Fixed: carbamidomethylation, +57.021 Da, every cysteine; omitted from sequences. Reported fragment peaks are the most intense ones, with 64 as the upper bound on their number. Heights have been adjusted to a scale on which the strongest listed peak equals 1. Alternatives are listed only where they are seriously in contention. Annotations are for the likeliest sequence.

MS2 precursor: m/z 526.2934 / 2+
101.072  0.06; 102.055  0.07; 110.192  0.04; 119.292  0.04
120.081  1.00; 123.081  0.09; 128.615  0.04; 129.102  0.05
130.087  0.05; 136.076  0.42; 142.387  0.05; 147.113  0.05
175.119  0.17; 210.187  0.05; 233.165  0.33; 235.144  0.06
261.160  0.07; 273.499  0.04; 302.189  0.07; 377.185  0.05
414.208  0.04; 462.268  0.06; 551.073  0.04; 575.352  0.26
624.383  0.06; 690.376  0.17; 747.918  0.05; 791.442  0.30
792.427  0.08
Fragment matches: 175.119 [y(1) +R], 462.268 [y(4) +SIS], 575.352 [y(5) +L], 690.376 [y(6) +D], 261.160 [b(2) +FL], 233.165 [a(2)], 120.081 [immonium F]
Peptide candidates:
1) FLTDLSISR, 0.99
Modified residues: none; Chemical formula: C47H78N12O15; Precursor error: +1.2 ppm; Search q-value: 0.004; Source protein: Uncharacterized AAA domain-containing protein ycf46 (ycf46, Q5D708); Residues: 93-101; Organism: Phaeodactylum tricornutum; Order not shown by the fragments: F1-L2, S6-S8

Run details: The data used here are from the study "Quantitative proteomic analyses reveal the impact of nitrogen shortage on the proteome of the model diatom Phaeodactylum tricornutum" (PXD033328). The sample was prepared from Phaeodactylum tricornutum. Conditions of this sample: strain: Pt1 CCMP2561; material: cells; time: 7 days. The digesting enzyme was trypsin. MS2 spectra: HCD, acquired on Q Exactive HF.